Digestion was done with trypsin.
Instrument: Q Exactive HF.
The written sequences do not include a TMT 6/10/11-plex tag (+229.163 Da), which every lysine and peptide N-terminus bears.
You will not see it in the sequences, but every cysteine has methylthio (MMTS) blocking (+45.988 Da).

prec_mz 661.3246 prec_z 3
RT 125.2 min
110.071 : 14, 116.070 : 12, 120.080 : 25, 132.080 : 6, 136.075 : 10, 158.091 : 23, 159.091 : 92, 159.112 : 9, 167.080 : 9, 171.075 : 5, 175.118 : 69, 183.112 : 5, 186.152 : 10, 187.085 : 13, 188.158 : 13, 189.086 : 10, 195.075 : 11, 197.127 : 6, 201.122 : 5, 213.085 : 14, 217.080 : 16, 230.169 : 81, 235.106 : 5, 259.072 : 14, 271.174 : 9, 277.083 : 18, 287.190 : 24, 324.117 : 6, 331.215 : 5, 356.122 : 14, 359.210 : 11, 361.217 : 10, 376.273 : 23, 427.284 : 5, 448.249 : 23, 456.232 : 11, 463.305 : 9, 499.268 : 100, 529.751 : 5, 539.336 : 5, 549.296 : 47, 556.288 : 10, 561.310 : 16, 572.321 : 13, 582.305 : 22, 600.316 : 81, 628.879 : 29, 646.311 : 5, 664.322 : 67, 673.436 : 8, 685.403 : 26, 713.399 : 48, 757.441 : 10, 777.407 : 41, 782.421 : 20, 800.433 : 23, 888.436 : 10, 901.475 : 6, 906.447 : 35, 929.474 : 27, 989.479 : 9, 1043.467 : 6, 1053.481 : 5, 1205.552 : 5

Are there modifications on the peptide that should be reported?
Yep: oxidation on M8.

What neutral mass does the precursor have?
Take the m/z, subtract 1.00728, multiply what remains by 3, and you get 1980.952 Da.

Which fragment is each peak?
y1-NH3 158.091, internal TS-H2O 171.075, y1 175.118, internal LS-H2O 183.112, internal TS 189.086, internal LS 201.122, internal PD 213.085, internal DT 217.080, whole tag 230.169, internal EM(ox)-H2O 259.072, internal EM(ox) 277.083, b1 287.190, y3 361.217, y4 448.249, b3 499.268, y5 549.296, a4 572.321, b4-H2O 582.305, b4 600.316, y6-H2O 646.311, y6 664.322, a5 685.403, b5 713.399, y7 777.407, b6-H2O 782.421, b6 800.433, y8-H2O 888.436, a7 901.475, y8 906.447, b7 929.474, y9-CH4SO 989.479, y9 1053.481, b9 1205.552

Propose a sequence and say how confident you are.
GPDTLSEM(ox)ELDTSSVR
Estimated probability: 99%

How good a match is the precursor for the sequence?
The theoretical m/z is 661.3244, which gives an error of +0.3 ppm.